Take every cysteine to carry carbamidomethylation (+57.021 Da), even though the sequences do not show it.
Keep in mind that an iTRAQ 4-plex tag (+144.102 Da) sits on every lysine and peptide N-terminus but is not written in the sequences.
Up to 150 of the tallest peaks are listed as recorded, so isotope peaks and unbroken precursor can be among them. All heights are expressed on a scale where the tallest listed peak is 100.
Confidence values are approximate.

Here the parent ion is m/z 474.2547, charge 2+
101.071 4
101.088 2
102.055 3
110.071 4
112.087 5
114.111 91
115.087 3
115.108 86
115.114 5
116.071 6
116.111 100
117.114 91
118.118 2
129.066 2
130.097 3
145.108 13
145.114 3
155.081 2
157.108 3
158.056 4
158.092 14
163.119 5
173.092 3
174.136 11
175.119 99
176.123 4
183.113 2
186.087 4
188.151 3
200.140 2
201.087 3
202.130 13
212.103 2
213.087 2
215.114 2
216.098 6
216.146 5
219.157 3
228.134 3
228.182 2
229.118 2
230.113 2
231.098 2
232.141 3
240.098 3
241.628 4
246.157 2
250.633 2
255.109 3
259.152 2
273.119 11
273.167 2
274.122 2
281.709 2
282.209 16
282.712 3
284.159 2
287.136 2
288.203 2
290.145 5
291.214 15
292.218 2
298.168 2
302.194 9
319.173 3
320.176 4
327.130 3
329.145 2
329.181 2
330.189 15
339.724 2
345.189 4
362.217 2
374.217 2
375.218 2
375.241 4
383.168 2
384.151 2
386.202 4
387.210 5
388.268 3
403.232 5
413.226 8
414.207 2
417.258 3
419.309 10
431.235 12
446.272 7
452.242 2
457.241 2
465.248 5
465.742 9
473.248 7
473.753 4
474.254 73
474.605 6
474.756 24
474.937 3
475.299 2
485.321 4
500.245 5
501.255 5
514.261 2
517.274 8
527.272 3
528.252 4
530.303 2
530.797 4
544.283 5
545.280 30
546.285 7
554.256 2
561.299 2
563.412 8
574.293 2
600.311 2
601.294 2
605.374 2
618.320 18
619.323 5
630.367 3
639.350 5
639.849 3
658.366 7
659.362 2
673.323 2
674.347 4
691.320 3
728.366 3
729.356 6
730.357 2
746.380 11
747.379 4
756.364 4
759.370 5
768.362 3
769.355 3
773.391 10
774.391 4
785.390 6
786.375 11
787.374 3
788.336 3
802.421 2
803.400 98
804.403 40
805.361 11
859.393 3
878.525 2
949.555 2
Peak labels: 175.12 y1 | 290.15 y2 | 403.23 y3 | 517.27 y4 | 618.32 y5 | 746.38 y6 | 202.13 b1 | 330.19 b2 | 431.24 b3 | 545.28 b4 | 658.37 b5 | 773.39 b6 | 157.11 y1-H2O | 158.09 y1-NH3 | 273.12 y2-NH3 | 386.20 y3-NH3 | 500.25 y4-NH3 | 600.31 y5-H2O | 601.29 y5-NH3 | 728.37 y6-H2O | 729.36 y6-NH3 | 413.23 b3-H2O | 414.21 b3-NH3 | 527.27 b4-H2O | 528.25 b4-NH3 | 756.36 b6-NH3 | 174.14 a1 | 302.19 a2 | 630.37 a5 | 465.25 precursor-H2O^2+ | 465.74 precursor-NH3^2+ | 474.25 precursor^2+ | 200.14 int(NL-CO) | 212.10 int(QT-H2O) | 216.10 int(TN) | 228.13 int(NL) | 229.12 int(LD) | 230.11 int(QT) | 329.18 int(TNL) | 457.24 int(QTNL) | 101.07 imm Q | 112.09 imm R-NH3 | 145.11 intact tag | 114.11 reporter | 115.11 reporter | 115.11 reporter | 116.11 reporter | 117.11 reporter | 118.12 reporter iso1 | 176.12 y1 iso1 | 274.12 y2-NH3 iso1 | 474.76 precursor^2+ iso1 | 546.29 b4 iso1 | 619.32 y5 iso1 | 730.36 y6-NH3 iso1 | 747.38 y6 iso1 | 774.39 b6 iso1
Candidate: GQTNLDR (very high, 99%)
Formula: C35[13C]3H66N13[15N]O14
Mass error: -0.6 ppm
Explained intensity: 66%
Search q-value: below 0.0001
Protein: Dipeptidase 3 (Dpep3, Q9DA79)
Measured neutral mass: 946.495 Da
Order not shown by the fragments: none

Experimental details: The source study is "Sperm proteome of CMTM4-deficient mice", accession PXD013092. Organism(s): Mus musculus. Sample conditions: material: sperm; itraq mix: Cmtm4 knockout and wild type. Protease for the digest: trypsin. Mass spectrometer: Q Exactive.